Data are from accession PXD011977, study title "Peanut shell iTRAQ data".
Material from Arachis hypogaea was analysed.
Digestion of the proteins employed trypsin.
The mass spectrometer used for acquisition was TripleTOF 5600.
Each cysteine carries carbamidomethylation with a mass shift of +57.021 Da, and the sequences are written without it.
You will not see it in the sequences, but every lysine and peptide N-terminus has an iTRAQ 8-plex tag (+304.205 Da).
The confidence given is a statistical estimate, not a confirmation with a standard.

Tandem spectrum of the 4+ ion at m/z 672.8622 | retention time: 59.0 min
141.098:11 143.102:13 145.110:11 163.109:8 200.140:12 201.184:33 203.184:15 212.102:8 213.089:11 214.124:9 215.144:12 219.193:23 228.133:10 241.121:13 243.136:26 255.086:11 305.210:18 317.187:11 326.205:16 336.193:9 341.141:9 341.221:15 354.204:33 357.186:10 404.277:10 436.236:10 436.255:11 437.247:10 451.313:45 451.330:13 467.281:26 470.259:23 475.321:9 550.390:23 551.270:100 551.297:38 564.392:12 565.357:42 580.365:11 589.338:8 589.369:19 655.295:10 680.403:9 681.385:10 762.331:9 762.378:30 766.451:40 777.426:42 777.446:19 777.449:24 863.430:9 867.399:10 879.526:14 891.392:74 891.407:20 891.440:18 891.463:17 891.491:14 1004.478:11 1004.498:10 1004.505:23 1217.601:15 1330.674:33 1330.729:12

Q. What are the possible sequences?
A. {"MDPNELVNLIEILNPNNK": 0.99}

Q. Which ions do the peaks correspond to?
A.
  451.313 y1
  565.357 y2
  436.255 b1
  551.270 b2
  762.378 b4
  891.407 b5
  1004.505 b6
  1217.601 b8
  1330.674 b9
  437.247 y5-NH3 2+
  341.141 int(PNE)
  470.259 int(NLIE)
  305.210 tag ion

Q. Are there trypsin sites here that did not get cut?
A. It has none.

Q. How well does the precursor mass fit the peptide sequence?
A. Referenced to the computed m/z of 672.8767, the error is -21.6 ppm.

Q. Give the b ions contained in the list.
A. b1, b2, b4, b5, b6, b8 and b9.